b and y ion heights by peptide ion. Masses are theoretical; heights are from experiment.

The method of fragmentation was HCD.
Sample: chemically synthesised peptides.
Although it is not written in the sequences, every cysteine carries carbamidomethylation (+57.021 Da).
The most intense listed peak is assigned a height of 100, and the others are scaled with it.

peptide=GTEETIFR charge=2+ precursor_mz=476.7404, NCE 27
159.076 (I=42.0) = b2
175.119 (I=19.0) = y1
268.663 (I=6.0) = y4++
288.119 (I=6.0) = b3
322.187 (I=68.0) = y2
397.706 (I=3.0) = y6++
417.162 (I=4.0) = b4
435.271 (I=39.0) = y3
448.230 (I=5.0) = y7++
518.209 (I=3.0) = b5
536.319 (I=87.0) = y4
665.362 (I=95.0) = y5
794.404 (I=100.0) = y6

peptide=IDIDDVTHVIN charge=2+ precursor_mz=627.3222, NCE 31
133.061 (I=46.0) = y1
229.118 (I=100.0) = b2
246.145 (I=13.0) = y2
342.202 (I=7.0) = b3
345.213 (I=1.0) = y3
455.219 (I=14.0) = b8++
457.229 (I=5.0) = b4
482.272 (I=13.0) = y4
504.753 (I=10.0) = b9++
513.267 (I=3.0) = y9++
572.256 (I=3.0) = b5
583.320 (I=14.0) = y5
682.388 (I=5.0) = y6
797.415 (I=12.0) = y7
909.431 (I=9.0) = b8
912.442 (I=27.0) = y8
1008.500 (I=27.0) = b9
1025.526 (I=18.0) = y9
1121.584 (I=9.0) = b10
1140.553 (I=18.0) = y10

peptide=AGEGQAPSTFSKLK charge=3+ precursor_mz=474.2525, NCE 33
129.066 (I=38.0) = b2
147.113 (I=10.0) = y1
258.108 (I=11.0) = b3
260.197 (I=11.0) = y2
311.700 (I=3.0) = y5++
315.130 (I=15.0) = b4
362.224 (I=3.0) = y6++
388.292 (I=7.0) = y3
405.740 (I=3.0) = y7++
443.188 (I=11.0) = b5
454.266 (I=59.0) = y8++
475.324 (I=24.0) = y4
489.785 (I=19.0) = y9++
514.226 (I=6.0) = b6
553.814 (I=2.0) = y10++
582.325 (I=11.0) = y11++
622.392 (I=25.0) = y5
646.846 (I=2.0) = y12++
675.357 (I=9.0) = y13++
723.440 (I=25.0) = y6
810.472 (I=33.0) = y7
907.525 (I=100.0) = y8
978.562 (I=28.0) = y9
1163.642 (I=3.0) = y11

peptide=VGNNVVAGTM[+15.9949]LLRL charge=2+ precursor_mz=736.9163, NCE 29
157.097 (I=2.0) = b2
271.140 (I=7.0) = b3
288.203 (I=12.0) = y2
385.183 (I=33.0) = b4
401.287 (I=5.0) = y3
484.251 (I=40.0) = b5
514.371 (I=4.0) = y4
583.320 (I=11.0) = b6
654.357 (I=5.0) = b7
661.407 (I=4.0) = y5
671.369 (I=2.0) = b13++
762.454 (I=6.0) = y6
819.476 (I=46.0) = y7
890.513 (I=79.0) = y8
989.581 (I=100.0) = y9
1088.650 (I=13.0) = y10
1185.630 (I=1.0) = b12
1202.693 (I=5.0) = y11